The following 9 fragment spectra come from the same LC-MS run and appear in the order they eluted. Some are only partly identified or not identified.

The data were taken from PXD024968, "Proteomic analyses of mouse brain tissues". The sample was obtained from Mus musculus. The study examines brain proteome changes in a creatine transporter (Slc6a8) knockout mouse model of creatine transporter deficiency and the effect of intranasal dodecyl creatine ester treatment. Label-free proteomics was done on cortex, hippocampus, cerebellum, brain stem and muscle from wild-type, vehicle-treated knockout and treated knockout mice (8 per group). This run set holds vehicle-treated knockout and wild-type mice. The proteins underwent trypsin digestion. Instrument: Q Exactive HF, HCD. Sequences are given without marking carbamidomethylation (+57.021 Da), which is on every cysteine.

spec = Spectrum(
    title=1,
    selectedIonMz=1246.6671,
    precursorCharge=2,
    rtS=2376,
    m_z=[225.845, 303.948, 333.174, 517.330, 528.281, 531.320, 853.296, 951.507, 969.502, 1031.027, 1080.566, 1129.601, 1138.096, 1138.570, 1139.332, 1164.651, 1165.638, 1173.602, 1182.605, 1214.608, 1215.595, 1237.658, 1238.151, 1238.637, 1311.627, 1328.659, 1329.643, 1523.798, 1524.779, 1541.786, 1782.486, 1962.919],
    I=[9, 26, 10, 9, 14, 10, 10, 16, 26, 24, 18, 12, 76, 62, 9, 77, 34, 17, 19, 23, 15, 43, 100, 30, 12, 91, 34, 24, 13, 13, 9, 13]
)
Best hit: ERIEAQNKPFDAK[Methyl]SSVFVVDAK
ID confidence: possible
Labelled peaks:
333.174 → y3
531.320 → y5
951.507 → y9
1164.651 → y11
1523.798 → y14
528.281 → b4
969.502 → b8
1328.659 → b11
1541.786 → b13
1031.027 → b18²⁺
1080.566 → b19²⁺
1138.096 → b20²⁺
1173.602 → b21²⁺
1311.627 → b11-NH3
1524.779 → b13-NH3
1237.658 → precursor-H2O²⁺
1238.151 → precursor-NH3²⁺

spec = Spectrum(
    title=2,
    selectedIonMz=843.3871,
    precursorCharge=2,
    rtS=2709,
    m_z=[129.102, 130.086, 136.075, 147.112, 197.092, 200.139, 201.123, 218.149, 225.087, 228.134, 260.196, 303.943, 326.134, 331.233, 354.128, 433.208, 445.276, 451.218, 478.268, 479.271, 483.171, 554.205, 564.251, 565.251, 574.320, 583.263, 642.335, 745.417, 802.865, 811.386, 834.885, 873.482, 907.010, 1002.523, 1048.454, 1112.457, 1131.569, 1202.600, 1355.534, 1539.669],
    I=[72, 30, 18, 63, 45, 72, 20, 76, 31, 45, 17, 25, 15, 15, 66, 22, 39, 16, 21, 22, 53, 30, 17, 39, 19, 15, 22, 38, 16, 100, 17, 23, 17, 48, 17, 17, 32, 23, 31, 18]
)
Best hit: NLTEEM[Oxidation]AGLDENIAK plus a sodium ion in place of a proton (+21.982 Da), site not determined
ID confidence: possible
Labelled peaks:
147.112 → y1
218.149 → y2
331.233 → y3
445.276 → y4
574.320 → y5
228.134 → b2
1112.457 → b10
1355.534 → b12
1539.669 → b14
129.102 → y1-H2O
130.086 → y1-NH3
201.123 → y2-NH3
1048.454 → b10-CH4SO
200.139 → a2
811.386 → precursor-CH4SO²⁺

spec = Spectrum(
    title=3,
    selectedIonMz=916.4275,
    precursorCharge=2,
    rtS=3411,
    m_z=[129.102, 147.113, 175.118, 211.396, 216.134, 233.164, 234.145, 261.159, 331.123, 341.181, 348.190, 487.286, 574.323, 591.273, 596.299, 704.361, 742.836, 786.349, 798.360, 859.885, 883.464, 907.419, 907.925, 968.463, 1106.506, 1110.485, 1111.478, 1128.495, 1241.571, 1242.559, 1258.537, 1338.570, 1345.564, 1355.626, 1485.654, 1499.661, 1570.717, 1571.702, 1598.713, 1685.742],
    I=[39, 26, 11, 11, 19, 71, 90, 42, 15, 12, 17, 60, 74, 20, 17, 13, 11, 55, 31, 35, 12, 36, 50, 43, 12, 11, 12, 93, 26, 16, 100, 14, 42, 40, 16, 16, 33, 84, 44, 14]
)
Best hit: IFSENICGLSDSPGVSK + a sodium ion in place of a proton (+21.982 Da) (site open)
ID confidence: probable
Protein match: Myosin-binding protein C, fast-type (Mybpc2, Q5XKE0)
Labelled peaks:
147.113 → y1
234.145 → y2
487.286 → y5
574.323 → y6
798.360 → y8
968.463 → y10
1128.495 → y11
1241.571 → y12
1355.626 → y13
742.836 → y14²⁺
1571.702 → y15
786.349 → y15²⁺
859.885 → y16²⁺
261.159 → b2
348.190 → b3
591.273 → b5
704.361 → b6
1258.537 → b11
1345.564 → b12
1598.713 → b15
1685.742 → b16
129.102 → y1-H2O
216.134 → y2-H2O
1110.485 → y11-H2O
1111.478 → y11-NH3
233.164 → a2
1570.717 → a15
907.419 → precursor-H2O²⁺
331.123 → SEN internal
341.181 → SPGV internal
907.925 → precursor-H2O²⁺ 13C

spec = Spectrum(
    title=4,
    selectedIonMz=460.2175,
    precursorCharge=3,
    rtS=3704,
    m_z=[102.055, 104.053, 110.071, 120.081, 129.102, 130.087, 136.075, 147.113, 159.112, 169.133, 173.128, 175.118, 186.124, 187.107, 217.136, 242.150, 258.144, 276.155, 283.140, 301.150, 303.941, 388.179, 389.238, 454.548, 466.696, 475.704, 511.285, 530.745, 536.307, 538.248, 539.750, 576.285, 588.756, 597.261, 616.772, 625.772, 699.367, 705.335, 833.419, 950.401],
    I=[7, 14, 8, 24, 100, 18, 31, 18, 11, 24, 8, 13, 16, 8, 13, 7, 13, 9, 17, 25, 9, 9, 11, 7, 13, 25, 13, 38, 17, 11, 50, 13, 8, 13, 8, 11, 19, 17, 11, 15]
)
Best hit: no confident match

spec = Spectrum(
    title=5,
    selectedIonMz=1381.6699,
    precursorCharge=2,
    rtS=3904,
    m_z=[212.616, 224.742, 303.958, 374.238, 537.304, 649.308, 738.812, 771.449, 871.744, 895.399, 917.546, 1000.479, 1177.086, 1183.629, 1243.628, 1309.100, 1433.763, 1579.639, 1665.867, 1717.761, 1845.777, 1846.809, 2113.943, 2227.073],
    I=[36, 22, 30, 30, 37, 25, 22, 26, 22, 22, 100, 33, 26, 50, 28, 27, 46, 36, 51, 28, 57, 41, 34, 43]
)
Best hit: unidentified

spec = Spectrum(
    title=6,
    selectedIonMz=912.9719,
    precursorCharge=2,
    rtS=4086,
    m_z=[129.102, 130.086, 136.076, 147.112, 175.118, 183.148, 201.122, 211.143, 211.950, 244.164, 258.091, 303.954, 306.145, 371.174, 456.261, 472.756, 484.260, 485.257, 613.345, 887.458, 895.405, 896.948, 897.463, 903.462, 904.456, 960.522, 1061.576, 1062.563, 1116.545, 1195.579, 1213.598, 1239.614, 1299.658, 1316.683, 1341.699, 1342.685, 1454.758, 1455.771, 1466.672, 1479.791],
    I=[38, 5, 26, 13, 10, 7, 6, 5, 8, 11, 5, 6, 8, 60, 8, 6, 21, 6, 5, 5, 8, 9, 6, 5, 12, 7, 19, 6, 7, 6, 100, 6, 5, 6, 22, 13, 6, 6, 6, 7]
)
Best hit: CPLLKPW[Oxidation]ALTFSYGR
ID confidence: unlikely
Labelled peaks:
175.118 → y1
1116.545 → y9
1213.598 → y10
1341.699 → y11
1454.758 → y12
258.091 → b2
371.174 → b3
484.260 → b4
897.463 → y8-NH3
1195.579 → y10-H2O
456.261 → a4
904.456 → precursor-NH3²⁺
183.148 → PL-CO internal
211.143 → PL internal
136.076 → imm. Y
1455.771 → y12 13C

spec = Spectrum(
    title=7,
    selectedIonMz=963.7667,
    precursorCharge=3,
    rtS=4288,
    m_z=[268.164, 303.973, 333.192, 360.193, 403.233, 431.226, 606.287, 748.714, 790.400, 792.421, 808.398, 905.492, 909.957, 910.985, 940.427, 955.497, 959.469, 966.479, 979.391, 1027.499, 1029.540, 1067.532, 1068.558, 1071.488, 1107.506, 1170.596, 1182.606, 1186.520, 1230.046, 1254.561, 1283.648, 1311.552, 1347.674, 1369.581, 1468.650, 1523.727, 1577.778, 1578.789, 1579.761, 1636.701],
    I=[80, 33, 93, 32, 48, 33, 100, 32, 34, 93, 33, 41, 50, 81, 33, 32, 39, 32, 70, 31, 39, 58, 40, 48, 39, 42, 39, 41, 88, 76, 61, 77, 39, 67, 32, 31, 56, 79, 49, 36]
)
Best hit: unidentified

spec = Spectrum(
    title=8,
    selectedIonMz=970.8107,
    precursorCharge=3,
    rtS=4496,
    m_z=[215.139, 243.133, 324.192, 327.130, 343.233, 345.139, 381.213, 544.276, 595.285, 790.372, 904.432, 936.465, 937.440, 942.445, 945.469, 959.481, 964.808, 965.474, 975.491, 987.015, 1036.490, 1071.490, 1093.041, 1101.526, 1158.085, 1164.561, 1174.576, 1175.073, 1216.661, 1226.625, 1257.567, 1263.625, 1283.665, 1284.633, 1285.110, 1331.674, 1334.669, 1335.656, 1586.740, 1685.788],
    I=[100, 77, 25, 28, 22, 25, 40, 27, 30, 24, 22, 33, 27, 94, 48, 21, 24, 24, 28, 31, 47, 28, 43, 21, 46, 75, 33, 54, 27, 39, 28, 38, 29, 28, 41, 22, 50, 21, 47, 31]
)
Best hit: DTQLHLDDALRGQ[Deamidated]DDLKEQLAMVER
ID confidence: likely
Next best: DTQLHLDDALRGQDDLKEQLAMVER with an M+1 precursor - unlikely
A deamidated peptide is hard to tell from a heavier isotope of the unmodified one.
Labelled peaks (top candidate):
975.491 → y8
1216.661 → y10
1331.674 → y11
987.015 → y17²⁺
1283.665 → y22²⁺
345.139 → b3
595.285 → b5
1335.656 → b12
790.372 → b14²⁺
904.432 → b16²⁺
1093.041 → y19-H2O²⁺
327.130 → b3-H2O
959.481 → b17-H2O²⁺
964.808 → precursor-H2O³⁺
Another precursor seems to contribute: ELVGYYIEASVVGSGKWEPCNNNPVK (3+), giving b2 243.133, y3 343.233, y8 942.445, y9 1071.490, y10 1257.567, y14 1586.740

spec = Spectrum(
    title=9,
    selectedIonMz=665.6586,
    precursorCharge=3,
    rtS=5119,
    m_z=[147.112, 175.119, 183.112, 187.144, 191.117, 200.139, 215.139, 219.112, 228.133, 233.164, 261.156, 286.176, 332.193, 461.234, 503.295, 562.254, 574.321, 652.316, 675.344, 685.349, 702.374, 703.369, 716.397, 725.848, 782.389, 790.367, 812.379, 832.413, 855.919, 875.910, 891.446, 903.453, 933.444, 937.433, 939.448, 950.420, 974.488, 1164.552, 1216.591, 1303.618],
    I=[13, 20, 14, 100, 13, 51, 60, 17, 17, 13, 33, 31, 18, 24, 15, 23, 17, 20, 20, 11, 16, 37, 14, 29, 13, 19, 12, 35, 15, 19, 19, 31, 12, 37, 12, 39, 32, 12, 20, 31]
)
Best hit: NLQQEISDLTEQIAEGGK with a sodium ion in place of a proton (+21.982 Da) (unlocalised)
ID confidence: possible
Labelled peaks:
147.112 → y1
261.156 → y3
461.234 → y5
574.321 → y6
702.374 → y7
228.133 → b2
950.420 → b8
1164.552 → b10
685.349 → y7-NH3
875.910 → y16-NH3²⁺
200.139 → a2